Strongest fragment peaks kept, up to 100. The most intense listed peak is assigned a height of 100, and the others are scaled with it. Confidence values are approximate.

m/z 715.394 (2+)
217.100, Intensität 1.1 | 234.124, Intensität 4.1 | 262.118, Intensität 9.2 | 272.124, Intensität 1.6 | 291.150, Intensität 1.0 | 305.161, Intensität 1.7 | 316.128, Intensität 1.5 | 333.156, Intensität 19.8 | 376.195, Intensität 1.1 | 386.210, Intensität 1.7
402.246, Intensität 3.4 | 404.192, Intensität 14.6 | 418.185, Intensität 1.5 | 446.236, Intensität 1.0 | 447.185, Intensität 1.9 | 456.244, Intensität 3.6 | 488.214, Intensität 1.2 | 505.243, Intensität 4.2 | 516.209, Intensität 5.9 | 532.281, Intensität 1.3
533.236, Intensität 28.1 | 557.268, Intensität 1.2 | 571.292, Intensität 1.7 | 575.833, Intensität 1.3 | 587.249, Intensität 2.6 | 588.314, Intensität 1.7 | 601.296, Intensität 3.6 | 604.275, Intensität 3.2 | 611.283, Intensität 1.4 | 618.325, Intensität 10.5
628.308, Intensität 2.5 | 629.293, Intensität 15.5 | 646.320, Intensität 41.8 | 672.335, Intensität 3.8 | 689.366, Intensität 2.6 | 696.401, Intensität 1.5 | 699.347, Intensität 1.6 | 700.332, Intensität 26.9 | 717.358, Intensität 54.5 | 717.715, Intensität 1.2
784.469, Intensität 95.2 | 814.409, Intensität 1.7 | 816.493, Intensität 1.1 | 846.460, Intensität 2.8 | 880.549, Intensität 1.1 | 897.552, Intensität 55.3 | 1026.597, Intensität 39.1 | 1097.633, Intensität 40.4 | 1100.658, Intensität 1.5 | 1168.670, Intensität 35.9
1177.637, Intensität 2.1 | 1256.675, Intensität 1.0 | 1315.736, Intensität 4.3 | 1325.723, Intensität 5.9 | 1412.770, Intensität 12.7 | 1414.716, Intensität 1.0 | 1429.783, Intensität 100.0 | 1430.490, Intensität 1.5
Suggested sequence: NFAAELAPK[hydroxyisobutyryl]NIR
Confidence: 90%
Alternative assignments: none found
Mods: hydroxyisobutyrylation on K9; Elemental formula: C64H104N18O19; Calculated monoisotopic mass: 1428.7725 Da; Bond coverage: 9 of 11; Protein match: Dehydrogenase/reductase SDR family member 4 (Dhrs4, Q99LB2); Residues: 196-207; Protein's organism: Mus musculus; Neutral mass: 1428.773 Da; Order not fixed by the main ion series: N10-R12
Assignments:
- p, 1429.78
- y6, 784.47
- y7, 897.55
- b7, 717.36
- b6, 646.32
- y9, 1097.63
- y8, 1026.60
- y10, 1168.67
- b5, 533.24
- b7-NH3, 700.33
- b3, 333.16
- b6-NH3, 629.29
- b4, 404.19
- a6, 618.33
- b2, 262.12
- b5-NH3, 516.21
- y11, 1315.74
- a5, 505.24
- a2, 234.12
- y3, 402.25
- a7, 689.37
- b6-H2O, 628.31
- b8, 814.41
- a3, 305.16
- b7-H2O, 699.35
- internal AAE, 272.12
- y5-NH3, 696.40
- b3-NH3, 316.13
- y10-H2O²⁺, 575.83

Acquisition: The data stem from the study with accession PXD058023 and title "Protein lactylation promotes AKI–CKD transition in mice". Taxonomy: Mus musculus. Sample conditions: material: kidney. Digest: trypsin. Spectra from timsTOF Pro. Multiply charged fragments may be listed at their singly charged m/z, since the data were charge-deconvoluted.